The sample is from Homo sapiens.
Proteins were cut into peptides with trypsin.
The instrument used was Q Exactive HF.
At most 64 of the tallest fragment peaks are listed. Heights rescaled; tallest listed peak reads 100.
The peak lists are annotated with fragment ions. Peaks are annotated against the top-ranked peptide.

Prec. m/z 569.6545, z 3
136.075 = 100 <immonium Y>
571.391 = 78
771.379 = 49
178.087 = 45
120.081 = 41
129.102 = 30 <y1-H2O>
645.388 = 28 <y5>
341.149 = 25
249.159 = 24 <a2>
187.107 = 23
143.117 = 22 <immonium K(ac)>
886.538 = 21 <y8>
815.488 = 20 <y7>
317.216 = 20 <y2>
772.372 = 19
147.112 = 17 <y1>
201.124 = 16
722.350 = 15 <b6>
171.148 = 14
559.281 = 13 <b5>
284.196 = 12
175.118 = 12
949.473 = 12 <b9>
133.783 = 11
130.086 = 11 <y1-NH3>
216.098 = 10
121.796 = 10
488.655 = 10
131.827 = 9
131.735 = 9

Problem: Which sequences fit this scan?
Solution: YLGPQYVAGITNLK[Acetyl]K, 0.90

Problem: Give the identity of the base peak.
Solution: The peak at m/z 136.075 is assigned to immonium Y, which represents the immonium ion of tyrosine.

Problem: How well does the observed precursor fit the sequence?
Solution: Against the calculated m/z of 569.6540, the error is +0.8 ppm.

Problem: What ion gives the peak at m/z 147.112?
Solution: That's y1 at m/z 147.112, in other words the last residue (K), charge 1+.

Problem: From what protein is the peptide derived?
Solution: Lactotransferrin (LTF, P02788), residues 681 to 695.